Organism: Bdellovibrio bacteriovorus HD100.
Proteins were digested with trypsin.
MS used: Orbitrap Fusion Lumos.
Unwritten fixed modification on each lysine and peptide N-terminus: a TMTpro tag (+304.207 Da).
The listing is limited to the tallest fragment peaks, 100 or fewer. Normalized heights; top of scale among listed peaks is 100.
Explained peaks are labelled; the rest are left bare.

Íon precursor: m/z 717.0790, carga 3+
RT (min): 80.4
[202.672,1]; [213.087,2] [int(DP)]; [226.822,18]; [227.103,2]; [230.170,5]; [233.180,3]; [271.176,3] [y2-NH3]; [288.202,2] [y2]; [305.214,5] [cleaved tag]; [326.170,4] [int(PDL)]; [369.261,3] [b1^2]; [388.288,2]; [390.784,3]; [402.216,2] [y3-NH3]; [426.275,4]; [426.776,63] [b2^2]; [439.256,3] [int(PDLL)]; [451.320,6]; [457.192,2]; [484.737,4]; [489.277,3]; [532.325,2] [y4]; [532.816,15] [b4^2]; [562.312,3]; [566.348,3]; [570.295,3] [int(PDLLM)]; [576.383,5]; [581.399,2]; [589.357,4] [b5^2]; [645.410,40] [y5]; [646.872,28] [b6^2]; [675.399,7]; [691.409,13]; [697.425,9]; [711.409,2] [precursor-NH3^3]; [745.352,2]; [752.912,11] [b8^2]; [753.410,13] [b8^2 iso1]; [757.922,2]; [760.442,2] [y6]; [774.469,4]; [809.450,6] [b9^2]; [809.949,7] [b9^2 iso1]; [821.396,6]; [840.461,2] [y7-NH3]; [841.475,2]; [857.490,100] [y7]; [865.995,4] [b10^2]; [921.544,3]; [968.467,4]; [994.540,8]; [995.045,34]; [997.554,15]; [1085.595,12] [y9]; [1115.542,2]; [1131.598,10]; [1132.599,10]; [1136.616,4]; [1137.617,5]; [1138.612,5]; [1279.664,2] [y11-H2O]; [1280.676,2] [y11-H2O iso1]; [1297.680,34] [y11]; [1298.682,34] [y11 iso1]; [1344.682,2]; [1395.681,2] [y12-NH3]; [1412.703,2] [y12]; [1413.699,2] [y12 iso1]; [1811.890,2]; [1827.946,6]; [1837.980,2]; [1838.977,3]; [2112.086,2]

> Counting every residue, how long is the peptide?
A total of 13 residues.

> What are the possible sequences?
KDPDLDPDLLMLR - 99%

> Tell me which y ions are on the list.
y2, y4, y5, y6, y7, y9, y11 and y12.

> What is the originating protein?
Uncharacterized protein (Bd0857, Q6MPJ6), residues 182 to 194.

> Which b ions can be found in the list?
b1, b2, b4, b5, b6, b8, b9 and b10.